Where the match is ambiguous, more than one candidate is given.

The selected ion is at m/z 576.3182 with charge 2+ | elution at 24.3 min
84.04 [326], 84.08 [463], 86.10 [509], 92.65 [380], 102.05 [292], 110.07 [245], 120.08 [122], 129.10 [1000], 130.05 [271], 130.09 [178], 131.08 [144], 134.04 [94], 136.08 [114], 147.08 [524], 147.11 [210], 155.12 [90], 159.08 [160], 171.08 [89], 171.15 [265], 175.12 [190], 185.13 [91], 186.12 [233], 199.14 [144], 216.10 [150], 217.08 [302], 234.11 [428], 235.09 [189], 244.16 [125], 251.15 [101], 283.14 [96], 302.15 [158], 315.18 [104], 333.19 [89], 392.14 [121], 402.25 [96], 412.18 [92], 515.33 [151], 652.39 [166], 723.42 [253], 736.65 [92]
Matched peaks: 175.12 = y1 +R; 402.25 = y3 +VQ; 515.33 = y4 +L; 652.39 = y5 +H; 723.42 = y6 +A; 159.08 = b2 +SA; 216.10 = b3 +G; 412.18 = b5-NH3; 131.08 = a2; 84.04 = immonium Q-NH3; 86.10 = immonium L/I; 110.07 = immonium H
Possible sequences:
1. SAGNVAHLVQR - 99%
Formula: C48H82N18O15 | Mass error: +1.0 ppm | Bond coverage: 7 of 10 | Protein match: Osteoclast-stimulating factor 1 (CD2AP, A0A671TZT2) | Protein's organism: Sparus aurata | Precursor neutral mass: 1150.622 Da | Order not shown by the fragments: S1-A2, N4-V5, V9-Q10

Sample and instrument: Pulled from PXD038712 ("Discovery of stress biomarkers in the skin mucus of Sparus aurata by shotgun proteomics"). Material from Sparus aurata was analysed. The sample was digested using trypsin. Analysis was carried out on Q Exactive.